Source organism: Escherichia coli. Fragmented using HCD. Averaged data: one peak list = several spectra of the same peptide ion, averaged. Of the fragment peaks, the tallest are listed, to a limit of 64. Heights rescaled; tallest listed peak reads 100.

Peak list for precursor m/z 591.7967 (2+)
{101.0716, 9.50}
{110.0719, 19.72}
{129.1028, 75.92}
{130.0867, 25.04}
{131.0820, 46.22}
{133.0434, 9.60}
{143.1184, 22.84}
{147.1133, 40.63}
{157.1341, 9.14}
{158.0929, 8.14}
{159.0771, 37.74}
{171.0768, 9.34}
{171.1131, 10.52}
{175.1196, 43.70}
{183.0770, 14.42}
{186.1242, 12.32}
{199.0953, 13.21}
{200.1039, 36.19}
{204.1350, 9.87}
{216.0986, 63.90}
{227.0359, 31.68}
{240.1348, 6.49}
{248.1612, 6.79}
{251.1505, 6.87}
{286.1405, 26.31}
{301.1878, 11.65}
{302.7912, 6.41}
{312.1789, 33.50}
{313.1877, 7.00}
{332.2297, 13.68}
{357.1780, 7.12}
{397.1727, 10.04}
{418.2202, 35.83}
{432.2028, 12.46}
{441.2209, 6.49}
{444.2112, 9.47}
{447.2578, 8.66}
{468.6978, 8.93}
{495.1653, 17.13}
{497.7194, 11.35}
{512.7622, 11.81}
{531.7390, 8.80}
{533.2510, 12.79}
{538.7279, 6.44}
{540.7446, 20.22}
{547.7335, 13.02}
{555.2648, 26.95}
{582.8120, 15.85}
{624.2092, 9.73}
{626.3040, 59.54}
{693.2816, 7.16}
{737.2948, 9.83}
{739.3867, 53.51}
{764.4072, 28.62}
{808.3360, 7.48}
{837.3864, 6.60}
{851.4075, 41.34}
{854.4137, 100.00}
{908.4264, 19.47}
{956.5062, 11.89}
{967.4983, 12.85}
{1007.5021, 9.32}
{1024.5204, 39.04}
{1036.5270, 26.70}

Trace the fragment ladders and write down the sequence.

Converting the precursor at m/z 591.7967 (2+) to neutral mass gives 1181.579 Da.

y series, C-terminal end first, starting from the mass of water plus a proton (19.018):
y1 175.1196: +156.1018 = R
y2 312.1789: +137.0593 = H
y3 441.2209: +129.0420 = E
y4 555.2648: +114.0439 = N
y5 626.3040: +71.0392 = A
y6 739.3867: +113.0827 = L/I
y7 854.4137: +115.0270 = D
y8 967.4983: +113.0846 = L/I
y9 1024.5204: +57.0221 = G
Difference between MH+ and the last y ion: 158.07 = a gap (could be A + S, or G + T, in either order)

Start at 1.007 (a proton) and follow the b series from the N-terminus:
b2 159.0771: +158.0698 = a gap (could be A + S, or G + T, in either order)
b3 216.0986: +57.0215 = G
b5 444.2112: +228.1126 = a gap (could be D + L/I, or E + V, or M + P, in either order)

That gives {158.0698}GLDLANEHR; these steps do not settle the rest. Any L could be I.

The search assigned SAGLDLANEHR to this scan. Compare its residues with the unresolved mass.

- SA: calculated 158.069, observed 158.0698
Peptide mass: 1181.579 Da (calculated).

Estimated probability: 0.99
Peak identities: Imm-H = 110.0719 | a2 = 131.0820 | internal GL-CO = 143.1184 | y1-NH3 = 158.0929 | b2 = 159.0771 | internal GL = 171.1131 | y1 = 175.1196 | b3 = 216.0986 | internal GLD = 286.1405 | y2 = 312.1789 | y2 13C = 313.1877 | internal AGLD = 357.1780 | y3 = 441.2209 | b5 = 444.2112 | y9++ = 512.7622 | y4 = 555.2648 | y5 = 626.3040 | y6 = 739.3867 | y7-NH3 = 837.3864 | y7 = 854.4137 | y8 = 967.4983 | y9-NH3 = 1007.5021 | y9 = 1024.5204